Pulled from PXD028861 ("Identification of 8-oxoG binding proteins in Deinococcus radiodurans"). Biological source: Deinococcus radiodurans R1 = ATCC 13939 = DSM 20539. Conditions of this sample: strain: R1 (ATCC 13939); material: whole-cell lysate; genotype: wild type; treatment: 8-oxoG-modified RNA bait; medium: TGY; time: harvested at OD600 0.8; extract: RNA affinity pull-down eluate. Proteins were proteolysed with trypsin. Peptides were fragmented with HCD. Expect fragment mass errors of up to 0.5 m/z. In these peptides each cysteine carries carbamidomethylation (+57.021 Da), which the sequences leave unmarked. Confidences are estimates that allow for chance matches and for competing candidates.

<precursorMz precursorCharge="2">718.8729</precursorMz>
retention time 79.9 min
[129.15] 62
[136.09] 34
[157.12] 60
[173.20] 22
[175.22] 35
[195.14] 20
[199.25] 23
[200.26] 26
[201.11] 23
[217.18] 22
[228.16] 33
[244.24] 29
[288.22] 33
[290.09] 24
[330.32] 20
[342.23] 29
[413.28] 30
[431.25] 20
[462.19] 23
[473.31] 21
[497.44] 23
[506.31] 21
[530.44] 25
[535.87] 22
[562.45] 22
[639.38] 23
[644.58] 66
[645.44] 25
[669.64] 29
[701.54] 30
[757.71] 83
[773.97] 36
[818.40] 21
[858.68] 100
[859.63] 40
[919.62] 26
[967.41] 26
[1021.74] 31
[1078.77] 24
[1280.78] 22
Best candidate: GVSDGYTINLELR
Estimated probability: 99%
Modified residues: none
Precursor error: +0.4 ppm
Share of listed intensity explained: 54%
Protein: Large ribosomal subunit protein uL6 (rplF, Q9RSL3)
Neutral mass: 1435.731 Da
Assigned peaks: 858.68: y7; 757.71: y6; 644.58: y5; 129.15: a2; 157.12: b2; 859.63: y7+i; 175.22: y1; 136.09: imm. Y; 288.22: y2; 1021.74: y8; 244.24: b3; 342.23: b4-NH3; 530.44: y4; 645.44: y5+i; 1078.77: y9; 1280.78: y11